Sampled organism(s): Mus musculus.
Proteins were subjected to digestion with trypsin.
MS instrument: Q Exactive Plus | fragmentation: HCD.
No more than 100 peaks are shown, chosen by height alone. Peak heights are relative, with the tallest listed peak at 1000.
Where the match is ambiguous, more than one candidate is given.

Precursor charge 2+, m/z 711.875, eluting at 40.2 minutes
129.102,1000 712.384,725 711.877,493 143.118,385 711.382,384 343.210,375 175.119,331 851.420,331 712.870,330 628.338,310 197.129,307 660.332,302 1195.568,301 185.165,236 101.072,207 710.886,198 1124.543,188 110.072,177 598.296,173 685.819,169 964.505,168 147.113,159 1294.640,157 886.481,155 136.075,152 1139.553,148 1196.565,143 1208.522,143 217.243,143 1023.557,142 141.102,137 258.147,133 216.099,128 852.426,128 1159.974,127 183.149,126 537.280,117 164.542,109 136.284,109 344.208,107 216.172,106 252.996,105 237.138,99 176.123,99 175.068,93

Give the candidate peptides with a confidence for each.
KVAC(cam)IGAWH(cam)PAR
Match probability: 90%

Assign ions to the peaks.
110.072 → imm. H
175.119 → y1
176.123 → y1 isotope
343.210 → y3
537.280 → y4
598.296 → y10++
851.420 → y7
852.426 → y7 isotope
964.505 → y8
1124.543 → y9
1195.568 → y10
1196.565 → y10 isotope
1294.640 → y11

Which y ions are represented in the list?
y1, y3, y4, y7, y8, y9, y10 and y11.